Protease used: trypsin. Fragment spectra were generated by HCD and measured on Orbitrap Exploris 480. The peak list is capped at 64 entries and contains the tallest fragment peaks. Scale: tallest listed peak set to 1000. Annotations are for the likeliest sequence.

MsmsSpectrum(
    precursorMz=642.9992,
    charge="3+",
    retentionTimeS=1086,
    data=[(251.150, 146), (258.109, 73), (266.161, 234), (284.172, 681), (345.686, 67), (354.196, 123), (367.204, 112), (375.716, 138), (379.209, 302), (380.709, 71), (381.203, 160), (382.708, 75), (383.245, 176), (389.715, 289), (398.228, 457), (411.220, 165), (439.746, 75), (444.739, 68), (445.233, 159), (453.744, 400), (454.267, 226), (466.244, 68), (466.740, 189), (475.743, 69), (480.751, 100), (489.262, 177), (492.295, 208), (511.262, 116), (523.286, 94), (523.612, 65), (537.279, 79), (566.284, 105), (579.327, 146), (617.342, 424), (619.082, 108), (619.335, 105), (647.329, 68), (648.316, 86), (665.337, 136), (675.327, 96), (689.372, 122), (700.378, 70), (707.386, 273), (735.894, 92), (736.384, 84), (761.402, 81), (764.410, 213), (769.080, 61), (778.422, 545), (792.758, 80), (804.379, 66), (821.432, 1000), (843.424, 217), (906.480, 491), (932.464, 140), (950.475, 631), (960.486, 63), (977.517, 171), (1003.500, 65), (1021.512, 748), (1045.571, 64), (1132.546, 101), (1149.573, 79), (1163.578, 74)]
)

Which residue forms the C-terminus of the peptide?
Lysine, K.

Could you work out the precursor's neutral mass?
The expression (m/z − 1.00728) × 3 evaluates to 1925.976 Da.

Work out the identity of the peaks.
251.150 internal HL | 258.109 internal AEG | 266.161 y2-H2O | 284.172 y2 | 345.686 b6-NH3²⁺ | 354.196 b6²⁺ | 379.209 b3 | 380.709 b7-H2O²⁺ | 381.203 b7-NH3²⁺ | 382.708 y6²⁺ | 383.245 y3 | 389.715 b7²⁺ | 411.220 y7²⁺ | 444.739 b8-H2O²⁺ | 445.233 b8-NH3²⁺ | 453.744 b8²⁺ | 466.244 internal QHLS | 466.740 y8-H2O²⁺ | 475.743 y8²⁺ | 480.751 b9-NH3²⁺ | 489.262 b9²⁺ | 492.295 b4 | 511.262 y9²⁺ | 566.284 y10-H2O²⁺ | 579.327 b5 | 617.342 y5 | 689.372 b6-H2O | 707.386 b6 | 761.402 b7-NH3 | 764.410 y6 | 778.422 b7 | 821.432 y7 | 843.424 y15²⁺ | 906.480 b8 | 932.464 y8-H2O | 950.475 y8 | 960.486 b9-NH3 | 977.517 b9 | 1003.500 y9-H2O | 1021.512 y9 | 1132.546 y10-NH3 | 1149.573 y10 | 1163.578 b11

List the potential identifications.
LQHLSQAQAEGFYAVHK
ID confidence: very high

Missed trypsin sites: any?
Missed cleavages: none.

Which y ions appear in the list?
y2, y3, y5, y6, y7, y8, y9, y10 and y15.

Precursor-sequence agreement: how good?
m/z calculated: 642.9989. Resulting error: +0.5 ppm.

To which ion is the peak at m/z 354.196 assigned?
m/z 354.196 is assigned as b6²⁺, that is, the first 6 residues (LQHLSQ), charge 2+.